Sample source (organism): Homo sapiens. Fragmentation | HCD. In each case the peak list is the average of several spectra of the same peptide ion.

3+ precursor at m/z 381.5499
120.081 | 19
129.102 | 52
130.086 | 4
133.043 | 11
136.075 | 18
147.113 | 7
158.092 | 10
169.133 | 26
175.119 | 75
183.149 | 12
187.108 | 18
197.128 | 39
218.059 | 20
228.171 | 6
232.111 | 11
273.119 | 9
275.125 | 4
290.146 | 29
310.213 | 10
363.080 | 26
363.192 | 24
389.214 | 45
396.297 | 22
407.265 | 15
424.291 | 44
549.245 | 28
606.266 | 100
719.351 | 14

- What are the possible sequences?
  KVPVLGC[+57.0215]VDR
Probability: 99%
Runners-up: -

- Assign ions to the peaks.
  C(cam) immonium: 133.043
y1-NH3: 158.092
VP-CO internal: 169.133
y1: 175.119
VP internal: 197.128
GC[+57.0215] internal: 218.059
b2: 228.171
y2-NH3: 273.119
y4²⁺: 275.125
y2: 290.146
PVL internal: 310.213
y3: 389.214
a4: 396.297
b4-NH3: 407.265
b4: 424.291
y4: 549.245
y5: 606.266
y6: 719.351

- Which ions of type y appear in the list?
  y1, y2, y3, y4, y5 and y6.

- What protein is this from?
  Lymphocyte antigen 6 complex locus protein G6c (LY6G6C, O95867), residues 27 to 36.

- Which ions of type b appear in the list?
  b2 and b4.

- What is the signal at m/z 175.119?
  m/z 175.119 is y1: the last residue (R), charge 1+.